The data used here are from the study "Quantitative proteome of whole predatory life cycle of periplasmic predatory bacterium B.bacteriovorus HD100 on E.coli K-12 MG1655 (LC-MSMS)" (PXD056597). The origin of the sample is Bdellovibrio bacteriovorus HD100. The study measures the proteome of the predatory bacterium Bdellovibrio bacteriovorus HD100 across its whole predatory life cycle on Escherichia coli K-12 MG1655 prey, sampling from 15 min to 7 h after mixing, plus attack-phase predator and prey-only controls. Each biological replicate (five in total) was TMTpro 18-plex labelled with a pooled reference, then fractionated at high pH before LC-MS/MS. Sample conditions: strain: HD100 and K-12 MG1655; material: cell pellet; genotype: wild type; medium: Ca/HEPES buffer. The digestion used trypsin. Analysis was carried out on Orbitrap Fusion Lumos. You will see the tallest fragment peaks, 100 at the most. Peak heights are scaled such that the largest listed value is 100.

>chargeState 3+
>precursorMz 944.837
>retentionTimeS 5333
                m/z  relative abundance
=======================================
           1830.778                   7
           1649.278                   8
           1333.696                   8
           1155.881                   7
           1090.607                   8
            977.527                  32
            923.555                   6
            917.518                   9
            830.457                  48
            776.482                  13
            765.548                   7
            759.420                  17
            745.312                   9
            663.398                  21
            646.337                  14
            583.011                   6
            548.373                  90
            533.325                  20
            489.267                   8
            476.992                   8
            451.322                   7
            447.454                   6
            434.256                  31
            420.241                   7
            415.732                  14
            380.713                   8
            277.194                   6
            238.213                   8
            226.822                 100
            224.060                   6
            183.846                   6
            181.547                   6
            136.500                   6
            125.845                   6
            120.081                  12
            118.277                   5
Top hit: (tmtpro)-EPDLAFLENYGPTGTFIDPK(tmtpro) (confidence 0.99)
Modifications: a TMTpro tag on the N-terminus and a TMTpro tag on K20 | Elemental formula: C119[13C]14H200N24[15N]4O39 | Explained intensity: 53% | Protein match: Uncharacterized protein (Bd1319, Q6MND9) | Location: 247-266 | Taxon: Bdellovibrio bacteriovorus | Stretches of unproven order: P2-D3, E8-N9, Y10-T15
Assignments: 120.081 -> imm F, 434.256 -> b1, 451.322 -> y1, 548.373 -> y2, 646.337 -> b3, 663.398 -> y3, 759.420 -> b4, 776.482 -> y4, 830.457 -> b5, 923.555 -> y5, 977.527 -> b6, 1090.607 -> b7, 1333.696 -> b9